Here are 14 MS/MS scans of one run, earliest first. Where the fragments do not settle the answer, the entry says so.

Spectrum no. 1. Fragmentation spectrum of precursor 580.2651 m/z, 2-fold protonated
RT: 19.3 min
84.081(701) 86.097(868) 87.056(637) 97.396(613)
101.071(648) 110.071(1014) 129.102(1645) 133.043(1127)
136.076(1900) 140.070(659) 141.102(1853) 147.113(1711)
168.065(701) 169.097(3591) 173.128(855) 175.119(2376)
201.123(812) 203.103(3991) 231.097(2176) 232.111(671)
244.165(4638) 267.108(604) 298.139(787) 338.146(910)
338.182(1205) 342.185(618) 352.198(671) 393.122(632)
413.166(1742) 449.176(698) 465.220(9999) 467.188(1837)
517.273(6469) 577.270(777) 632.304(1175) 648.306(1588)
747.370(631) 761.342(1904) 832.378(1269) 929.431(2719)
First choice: TEPAEDPSASR
Posterior probability: 0.95
Next best: none close
Formula: C46H74N14O21 | Monoisotopic mass: 1158.5153 Da | Precursor error: +0.3 ppm | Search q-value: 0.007
Ions assigned:
84.081(701) [?] 86.097(868) [?] 87.056(637) [?] 97.396(613) [?]
101.071(648) [?] 110.071(1014) [?] 129.102(1645) [?] 133.043(1127) [?]
136.076(1900) [?] 140.070(659) [?] 141.102(1853) [int. PA-CO] 147.113(1711) [?]
168.065(701) [?] 169.097(3591) [int. PA] 173.128(855) [?] 175.119(2376) [y1]
201.123(812) [?] 203.103(3991) [a2] 231.097(2176) [b2] 232.111(671) [?]
244.165(4638) [?] 267.108(604) [?] 298.139(787) [int. EPA] 338.146(910) [?]
338.182(1205) [?] 342.185(618) [?] 352.198(671) [?] 393.122(632) [?]
413.166(1742) [int. PAED] 449.176(698) [?] 465.220(9999) [y9^2+] 467.188(1837) [?]
517.273(6469) [y5] 577.270(777) [?] 632.304(1175) [y6] 648.306(1588) [?]
747.370(631) [?] 761.342(1904) [y7] 832.378(1269) [y8] 929.431(2719) [y9]

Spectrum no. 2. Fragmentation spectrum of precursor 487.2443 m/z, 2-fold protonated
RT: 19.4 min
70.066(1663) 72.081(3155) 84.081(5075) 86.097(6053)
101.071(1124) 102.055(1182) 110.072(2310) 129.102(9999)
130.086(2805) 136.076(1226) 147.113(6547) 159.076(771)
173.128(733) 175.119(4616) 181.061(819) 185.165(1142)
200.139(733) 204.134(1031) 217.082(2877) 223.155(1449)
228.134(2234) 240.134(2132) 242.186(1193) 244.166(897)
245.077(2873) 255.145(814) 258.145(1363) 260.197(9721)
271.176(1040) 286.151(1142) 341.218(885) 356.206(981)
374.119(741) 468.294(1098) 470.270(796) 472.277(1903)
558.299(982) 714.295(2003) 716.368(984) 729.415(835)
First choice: DEEKPDLK
Posterior probability: 0.80
Next best: something unlisted (0.20)
Ions assigned:
70.066(1663) [immonium P] 72.081(3155) [?] 84.081(5075) [immonium K-NH3] 86.097(6053) [immonium L/I]
101.071(1124) [?] 102.055(1182) [immonium E] 110.072(2310) [?] 129.102(9999) [y1-H2O]
130.086(2805) [y1-NH3] 136.076(1226) [?] 147.113(6547) [y1] 159.076(771) [?]
173.128(733) [?] 175.119(4616) [?] 181.061(819) [?] 185.165(1142) [?]
200.139(733) [?] 204.134(1031) [?] 217.082(2877) [a2] 223.155(1449) [?]
228.134(2234) [?] 240.134(2132) [int. EK-H2O] 242.186(1193) [y2-H2O] 244.166(897) [?]
245.077(2873) [b2] 255.145(814) [?] 258.145(1363) [int. EK] 260.197(9721) [y2]
271.176(1040) [?] 286.151(1142) [?] 341.218(885) [?] 356.206(981) [y6-H2O^2+]
374.119(741) [b3] 468.294(1098) [?] 470.270(796) [?] 472.277(1903) [y4]
558.299(982) [?] 714.295(2003) [b6] 716.368(984) [?] 729.415(835) [y6]

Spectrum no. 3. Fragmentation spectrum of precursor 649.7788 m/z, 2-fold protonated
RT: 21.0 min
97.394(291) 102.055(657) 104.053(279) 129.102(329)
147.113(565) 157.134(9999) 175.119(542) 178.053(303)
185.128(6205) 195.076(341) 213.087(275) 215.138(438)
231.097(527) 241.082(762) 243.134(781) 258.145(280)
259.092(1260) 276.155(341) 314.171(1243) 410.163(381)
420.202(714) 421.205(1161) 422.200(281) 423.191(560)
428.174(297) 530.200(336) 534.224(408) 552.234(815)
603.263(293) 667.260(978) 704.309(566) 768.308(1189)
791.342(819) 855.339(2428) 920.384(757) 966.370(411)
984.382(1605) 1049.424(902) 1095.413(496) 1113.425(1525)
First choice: no reliable match
Seems to contain ions of: ALEESTDEM(+15.99)EK, charge 2, m/z 649.28; its peaks: y1 147.11, b2 185.13, y2 276.16, b3 314.17, y3 423.19, y4 552.23, y5 667.26, y6 768.31, y7 855.34, y8 984.38, y9 1113.43

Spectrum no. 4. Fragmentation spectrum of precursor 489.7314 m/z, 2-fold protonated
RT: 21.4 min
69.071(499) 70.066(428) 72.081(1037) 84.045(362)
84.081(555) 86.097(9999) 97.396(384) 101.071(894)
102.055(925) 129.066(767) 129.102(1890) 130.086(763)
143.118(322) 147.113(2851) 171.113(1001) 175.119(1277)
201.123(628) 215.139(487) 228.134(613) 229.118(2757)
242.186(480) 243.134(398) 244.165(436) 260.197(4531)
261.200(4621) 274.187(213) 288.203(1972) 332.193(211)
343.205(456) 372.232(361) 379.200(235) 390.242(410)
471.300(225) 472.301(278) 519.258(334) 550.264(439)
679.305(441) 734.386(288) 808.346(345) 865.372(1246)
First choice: IGEEGNTMK
Posterior probability: 0.98
Next best: none close
Formula: C39H67N11O16S | Monoisotopic mass: 977.4488 Da | Precursor error: -0.6 ppm | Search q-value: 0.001
Ions assigned:
69.071(499) [?] 70.066(428) [?] 72.081(1037) [?] 84.045(362) [immonium E-H2O]
84.081(555) [immonium K-NH3] 86.097(9999) [immonium L/I] 97.396(384) [?] 101.071(894) [?]
102.055(925) [immonium E] 129.066(767) [?] 129.102(1890) [y1-H2O] 130.086(763) [y1-NH3]
143.118(322) [a2] 147.113(2851) [y1] 171.113(1001) [b2] 175.119(1277) [?]
201.123(628) [?] 215.139(487) [?] 228.134(613) [?] 229.118(2757) [?]
242.186(480) [?] 243.134(398) [?] 244.165(436) [?] 260.197(4531) [?]
261.200(4621) [?] 274.187(213) [?] 288.203(1972) [?] 332.193(211) [?]
343.205(456) [?] 372.232(361) [?] 379.200(235) [y3] 390.242(410) [?]
471.300(225) [?] 472.301(278) [?] 519.258(334) [?] 550.264(439) [y5]
679.305(441) [y6] 734.386(288) [?] 808.346(345) [y7] 865.372(1246) [y8]

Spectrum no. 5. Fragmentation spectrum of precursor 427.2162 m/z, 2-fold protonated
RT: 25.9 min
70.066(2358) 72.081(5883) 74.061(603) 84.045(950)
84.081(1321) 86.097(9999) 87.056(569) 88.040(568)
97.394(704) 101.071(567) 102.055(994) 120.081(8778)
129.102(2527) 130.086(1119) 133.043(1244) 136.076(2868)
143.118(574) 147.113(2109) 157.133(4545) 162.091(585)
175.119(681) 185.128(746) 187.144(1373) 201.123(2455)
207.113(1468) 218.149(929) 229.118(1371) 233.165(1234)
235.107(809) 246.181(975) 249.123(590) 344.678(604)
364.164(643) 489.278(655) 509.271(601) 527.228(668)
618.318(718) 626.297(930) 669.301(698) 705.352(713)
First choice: ALC(+57.02)AGYAK
Posterior probability: 0.70
Next best: something unlisted (0.30)
Ions assigned:
70.066(2358) [?] 72.081(5883) [?] 74.061(603) [?] 84.045(950) [?]
84.081(1321) [immonium K-NH3] 86.097(9999) [immonium L/I] 87.056(569) [?] 88.040(568) [?]
97.394(704) [?] 101.071(567) [?] 102.055(994) [?] 120.081(8778) [?]
129.102(2527) [y1-H2O] 130.086(1119) [y1-NH3] 133.043(1244) [immonium C(cam)] 136.076(2868) [immonium Y]
143.118(574) [?] 147.113(2109) [y1] 157.133(4545) [a2] 162.091(585) [?]
175.119(681) [?] 185.128(746) [b2] 187.144(1373) [?] 201.123(2455) [y2-NH3]
207.113(1468) [?] 218.149(929) [y2] 229.118(1371) [?] 233.165(1234) [?]
235.107(809) [?] 246.181(975) [?] 249.123(590) [?] 344.678(604) [?]
364.164(643) [?] 489.278(655) [?] 509.271(601) [y5] 527.228(668) [?]
618.318(718) [?] 626.297(930) [?] 669.301(698) [y6] 705.352(713) [?]

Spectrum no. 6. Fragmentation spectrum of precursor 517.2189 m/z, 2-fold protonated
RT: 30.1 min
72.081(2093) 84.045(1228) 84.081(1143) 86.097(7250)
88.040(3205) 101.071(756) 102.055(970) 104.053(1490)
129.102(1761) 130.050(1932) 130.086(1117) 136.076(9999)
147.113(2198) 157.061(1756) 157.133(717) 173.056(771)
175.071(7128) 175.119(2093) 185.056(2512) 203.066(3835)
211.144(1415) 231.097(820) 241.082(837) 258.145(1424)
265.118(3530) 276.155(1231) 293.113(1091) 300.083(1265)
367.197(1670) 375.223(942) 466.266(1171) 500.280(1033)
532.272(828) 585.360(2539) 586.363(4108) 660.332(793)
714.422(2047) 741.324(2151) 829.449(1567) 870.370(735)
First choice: YEC(+57.02)DVGYK
Posterior probability: 0.85
Next best: something unlisted (0.15)
Formula: C45H64N10O16S | Monoisotopic mass: 1032.4222 Da | Precursor error: +1.0 ppm | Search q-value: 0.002
Ions assigned:
72.081(2093) [immonium V] 84.045(1228) [immonium E-H2O] 84.081(1143) [immonium K-NH3] 86.097(7250) [?]
88.040(3205) [immonium D] 101.071(756) [?] 102.055(970) [immonium E] 104.053(1490) [?]
129.102(1761) [y1-H2O] 130.050(1932) [?] 130.086(1117) [y1-NH3] 136.076(9999) [immonium Y]
147.113(2198) [y1] 157.061(1756) [?] 157.133(717) [?] 173.056(771) [?]
175.071(7128) [?] 175.119(2093) [?] 185.056(2512) [?] 203.066(3835) [?]
211.144(1415) [?] 231.097(820) [?] 241.082(837) [?] 258.145(1424) [?]
265.118(3530) [a2] 276.155(1231) [?] 293.113(1091) [b2] 300.083(1265) [?]
367.197(1670) [y3] 375.223(942) [?] 466.266(1171) [y4] 500.280(1033) [?]
532.272(828) [?] 585.360(2539) [?] 586.363(4108) [?] 660.332(793) [?]
714.422(2047) [?] 741.324(2151) [y6] 829.449(1567) [?] 870.370(735) [y7]

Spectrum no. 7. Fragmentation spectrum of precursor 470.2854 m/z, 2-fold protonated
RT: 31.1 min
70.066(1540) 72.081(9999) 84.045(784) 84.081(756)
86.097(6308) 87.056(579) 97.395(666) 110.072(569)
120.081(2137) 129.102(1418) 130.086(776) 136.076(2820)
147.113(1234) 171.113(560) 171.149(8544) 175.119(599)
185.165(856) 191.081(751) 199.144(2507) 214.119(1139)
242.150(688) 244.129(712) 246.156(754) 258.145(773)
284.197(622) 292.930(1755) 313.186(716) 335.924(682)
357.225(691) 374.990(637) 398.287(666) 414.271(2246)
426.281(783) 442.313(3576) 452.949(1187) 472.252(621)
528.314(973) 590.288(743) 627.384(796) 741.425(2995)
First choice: VVNVNPVAK
Posterior probability: 0.90
Next best: none close
Formula: C42H74N12O12 | Monoisotopic mass: 938.5549 Da | Precursor error: +1.4 ppm | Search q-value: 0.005
Ions assigned:
70.066(1540) [immonium P] 72.081(9999) [immonium V] 84.045(784) [?] 84.081(756) [immonium K-NH3]
86.097(6308) [?] 87.056(579) [immonium N] 97.395(666) [?] 110.072(569) [?]
120.081(2137) [?] 129.102(1418) [y1-H2O] 130.086(776) [y1-NH3] 136.076(2820) [?]
147.113(1234) [y1] 171.113(560) [int. VA] 171.149(8544) [a2] 175.119(599) [?]
185.165(856) [?] 191.081(751) [?] 199.144(2507) [b2] 214.119(1139) [int. VN]
242.150(688) [?] 244.129(712) [?] 246.156(754) [?] 258.145(773) [?]
284.197(622) [?] 292.930(1755) [?] 313.186(716) [b3] 335.924(682) [?]
357.225(691) [?] 374.990(637) [?] 398.287(666) [?] 414.271(2246) [y4]
426.281(783) [?] 442.313(3576) [?] 452.949(1187) [?] 472.252(621) [?]
528.314(973) [y5] 590.288(743) [?] 627.384(796) [y6] 741.425(2995) [y7]

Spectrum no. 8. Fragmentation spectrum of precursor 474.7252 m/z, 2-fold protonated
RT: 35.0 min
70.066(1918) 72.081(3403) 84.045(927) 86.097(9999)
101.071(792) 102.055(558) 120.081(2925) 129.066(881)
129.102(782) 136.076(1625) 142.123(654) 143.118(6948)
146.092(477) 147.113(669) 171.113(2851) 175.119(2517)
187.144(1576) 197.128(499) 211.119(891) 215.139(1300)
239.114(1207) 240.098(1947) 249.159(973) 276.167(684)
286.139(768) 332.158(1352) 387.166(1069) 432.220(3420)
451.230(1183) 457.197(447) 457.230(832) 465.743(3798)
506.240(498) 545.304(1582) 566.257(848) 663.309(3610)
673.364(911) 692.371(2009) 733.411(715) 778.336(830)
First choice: AVDPDFER
Posterior probability: 0.80
Next best: something unlisted (0.20)
Ions assigned:
70.066(1918) [immonium P] 72.081(3403) [immonium V] 84.045(927) [immonium E-H2O] 86.097(9999) [?]
101.071(792) [?] 102.055(558) [immonium E] 120.081(2925) [immonium F] 129.066(881) [?]
129.102(782) [?] 136.076(1625) [?] 142.123(654) [?] 143.118(6948) [a2]
146.092(477) [?] 147.113(669) [?] 171.113(2851) [b2] 175.119(2517) [y1]
187.144(1576) [?] 197.128(499) [?] 211.119(891) [?] 215.139(1300) [?]
239.114(1207) [?] 240.098(1947) [?] 249.159(973) [?] 276.167(684) [?]
286.139(768) [b3] 332.158(1352) [y5^2+] 387.166(1069) [?] 432.220(3420) [?]
451.230(1183) [y3] 457.197(447) [?] 457.230(832) [?] 465.743(3798) [?]
506.240(498) [?] 545.304(1582) [?] 566.257(848) [y4] 663.309(3610) [y5]
673.364(911) [?] 692.371(2009) [?] 733.411(715) [?] 778.336(830) [y6]

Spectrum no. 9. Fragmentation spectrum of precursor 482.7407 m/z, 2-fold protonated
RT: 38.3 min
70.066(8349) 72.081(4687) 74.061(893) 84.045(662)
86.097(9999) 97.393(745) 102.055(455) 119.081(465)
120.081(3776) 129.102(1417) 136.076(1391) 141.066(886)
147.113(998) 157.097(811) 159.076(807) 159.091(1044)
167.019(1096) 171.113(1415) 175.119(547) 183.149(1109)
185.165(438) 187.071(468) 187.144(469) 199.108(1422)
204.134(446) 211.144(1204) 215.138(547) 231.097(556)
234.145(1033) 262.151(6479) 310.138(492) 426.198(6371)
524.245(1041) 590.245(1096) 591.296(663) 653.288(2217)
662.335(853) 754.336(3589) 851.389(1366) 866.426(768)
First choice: IPTEFDSR
Posterior probability: 0.95
Next best: none close
Formula: C42H65N11O15 | Monoisotopic mass: 963.4662 Da | Precursor error: +0.7 ppm | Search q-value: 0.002
Ions assigned:
70.066(8349) [immonium P] 72.081(4687) [?] 74.061(893) [immonium T] 84.045(662) [immonium E-H2O]
86.097(9999) [immonium L/I] 97.393(745) [?] 102.055(455) [immonium E] 119.081(465) [?]
120.081(3776) [immonium F] 129.102(1417) [?] 136.076(1391) [?] 141.066(886) [?]
147.113(998) [?] 157.097(811) [?] 159.076(807) [?] 159.091(1044) [?]
167.019(1096) [?] 171.113(1415) [int. PT-CO] 175.119(547) [y1] 183.149(1109) [a2]
185.165(438) [?] 187.071(468) [?] 187.144(469) [?] 199.108(1422) [int. PT]
204.134(446) [?] 211.144(1204) [b2] 215.138(547) [?] 231.097(556) [int. TE]
234.145(1033) [?] 262.151(6479) [y2] 310.138(492) [?] 426.198(6371) [y7^2+]
524.245(1041) [y4] 590.245(1096) [int. PTEFD] 591.296(663) [?] 653.288(2217) [y5]
662.335(853) [?] 754.336(3589) [y6] 851.389(1366) [y7] 866.426(768) [?]

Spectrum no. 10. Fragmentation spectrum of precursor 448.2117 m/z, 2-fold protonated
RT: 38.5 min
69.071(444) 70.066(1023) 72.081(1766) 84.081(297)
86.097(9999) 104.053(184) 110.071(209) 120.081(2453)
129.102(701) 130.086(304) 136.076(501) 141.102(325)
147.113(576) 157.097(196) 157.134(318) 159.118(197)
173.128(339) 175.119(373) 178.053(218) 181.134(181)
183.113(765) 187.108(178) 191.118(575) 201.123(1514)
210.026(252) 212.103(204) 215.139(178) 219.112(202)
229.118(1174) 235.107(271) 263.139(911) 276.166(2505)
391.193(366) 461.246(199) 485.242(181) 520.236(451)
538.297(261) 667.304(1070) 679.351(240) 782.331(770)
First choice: IDFEDTR
Posterior probability: 0.95
Next best: none close
Formula: C38H58N10O15 | Monoisotopic mass: 894.4083 Da | Precursor error: +0.6 ppm | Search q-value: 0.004
Ions assigned:
69.071(444) [?] 70.066(1023) [?] 72.081(1766) [?] 84.081(297) [?]
86.097(9999) [immonium L/I] 104.053(184) [?] 110.071(209) [?] 120.081(2453) [immonium F]
129.102(701) [?] 130.086(304) [?] 136.076(501) [?] 141.102(325) [?]
147.113(576) [?] 157.097(196) [?] 157.134(318) [?] 159.118(197) [?]
173.128(339) [?] 175.119(373) [y1] 178.053(218) [?] 181.134(181) [?]
183.113(765) [?] 187.108(178) [?] 191.118(575) [?] 201.123(1514) [a2]
210.026(252) [?] 212.103(204) [?] 215.139(178) [?] 219.112(202) [?]
229.118(1174) [b2] 235.107(271) [?] 263.139(911) [?] 276.166(2505) [y2]
391.193(366) [y3] 461.246(199) [?] 485.242(181) [?] 520.236(451) [y4]
538.297(261) [?] 667.304(1070) [y5] 679.351(240) [?] 782.331(770) [y6]

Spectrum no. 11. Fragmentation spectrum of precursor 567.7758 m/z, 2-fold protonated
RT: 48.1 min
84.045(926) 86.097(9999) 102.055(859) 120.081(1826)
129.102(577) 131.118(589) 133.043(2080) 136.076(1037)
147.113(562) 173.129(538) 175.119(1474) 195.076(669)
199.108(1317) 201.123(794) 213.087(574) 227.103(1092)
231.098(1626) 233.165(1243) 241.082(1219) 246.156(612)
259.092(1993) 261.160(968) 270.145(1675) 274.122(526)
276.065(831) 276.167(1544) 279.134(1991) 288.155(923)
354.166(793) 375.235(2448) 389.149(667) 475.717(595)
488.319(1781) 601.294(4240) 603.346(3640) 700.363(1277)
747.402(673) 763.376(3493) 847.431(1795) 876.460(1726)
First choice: EELC(+57.02)DIVTR
Posterior probability: 0.99
Next best: none close
Formula: C46H79N13O18S | Monoisotopic mass: 1133.5387 Da | Precursor error: -1.4 ppm | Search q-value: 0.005
Ions assigned:
84.045(926) [immonium E-H2O] 86.097(9999) [immonium L/I] 102.055(859) [a1] 120.081(1826) [?]
129.102(577) [?] 131.118(589) [?] 133.043(2080) [immonium C(cam)] 136.076(1037) [?]
147.113(562) [?] 173.129(538) [int. VT-CO] 175.119(1474) [y1] 195.076(669) [?]
199.108(1317) [?] 201.123(794) [int. VT] 213.087(574) [?] 227.103(1092) [?]
231.098(1626) [a2] 233.165(1243) [?] 241.082(1219) [b2-H2O] 246.156(612) [?]
259.092(1993) [b2] 261.160(968) [?] 270.145(1675) [?] 274.122(526) [int. LC(+57.02)]
276.065(831) [int. C(+57.02)D] 276.167(1544) [y2] 279.134(1991) [?] 288.155(923) [?]
354.166(793) [b3-H2O] 375.235(2448) [y3] 389.149(667) [int. LC(+57.02)D] 475.717(595) [?]
488.319(1781) [y4] 601.294(4240) [?] 603.346(3640) [y5] 700.363(1277) [?]
747.402(673) [?] 763.376(3493) [y6] 847.431(1795) [?] 876.460(1726) [y7]

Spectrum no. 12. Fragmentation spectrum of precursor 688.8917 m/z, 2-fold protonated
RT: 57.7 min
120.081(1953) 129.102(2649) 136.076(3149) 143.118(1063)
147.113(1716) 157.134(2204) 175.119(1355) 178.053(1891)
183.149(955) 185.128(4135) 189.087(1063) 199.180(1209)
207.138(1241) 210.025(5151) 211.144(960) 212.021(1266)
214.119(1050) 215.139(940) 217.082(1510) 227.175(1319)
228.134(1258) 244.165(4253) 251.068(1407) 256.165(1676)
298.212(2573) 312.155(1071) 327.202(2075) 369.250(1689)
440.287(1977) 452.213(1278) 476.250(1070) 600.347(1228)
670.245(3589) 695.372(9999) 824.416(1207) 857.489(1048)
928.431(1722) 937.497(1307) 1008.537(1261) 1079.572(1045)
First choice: no reliable match

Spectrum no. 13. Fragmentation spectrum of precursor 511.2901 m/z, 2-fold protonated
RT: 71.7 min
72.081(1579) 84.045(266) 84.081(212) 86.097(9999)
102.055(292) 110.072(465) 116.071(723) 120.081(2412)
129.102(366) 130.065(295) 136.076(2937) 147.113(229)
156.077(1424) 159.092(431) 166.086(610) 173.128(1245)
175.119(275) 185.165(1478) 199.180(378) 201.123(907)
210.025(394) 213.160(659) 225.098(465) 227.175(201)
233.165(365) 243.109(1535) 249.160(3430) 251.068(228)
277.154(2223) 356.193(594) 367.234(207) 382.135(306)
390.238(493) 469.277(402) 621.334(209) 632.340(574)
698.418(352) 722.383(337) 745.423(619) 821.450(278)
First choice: no reliable match

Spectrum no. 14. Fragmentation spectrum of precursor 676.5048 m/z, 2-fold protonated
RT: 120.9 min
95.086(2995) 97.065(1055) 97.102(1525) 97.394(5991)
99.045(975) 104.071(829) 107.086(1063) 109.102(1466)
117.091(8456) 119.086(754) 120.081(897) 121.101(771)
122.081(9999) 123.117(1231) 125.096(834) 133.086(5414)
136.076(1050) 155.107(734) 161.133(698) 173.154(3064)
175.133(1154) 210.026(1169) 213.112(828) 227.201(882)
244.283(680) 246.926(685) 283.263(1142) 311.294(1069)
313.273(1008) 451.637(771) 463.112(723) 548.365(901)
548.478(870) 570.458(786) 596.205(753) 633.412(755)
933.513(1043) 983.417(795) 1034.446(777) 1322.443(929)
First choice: no confident match

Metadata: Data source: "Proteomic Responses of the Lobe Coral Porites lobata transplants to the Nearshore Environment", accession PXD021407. Sample origin: Porites lobata. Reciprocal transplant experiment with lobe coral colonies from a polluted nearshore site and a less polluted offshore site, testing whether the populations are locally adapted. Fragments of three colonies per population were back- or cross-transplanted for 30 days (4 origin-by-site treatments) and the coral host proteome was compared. For digestion, trypsin was used. Instrument: Q Exactive (fragmentation by HCD).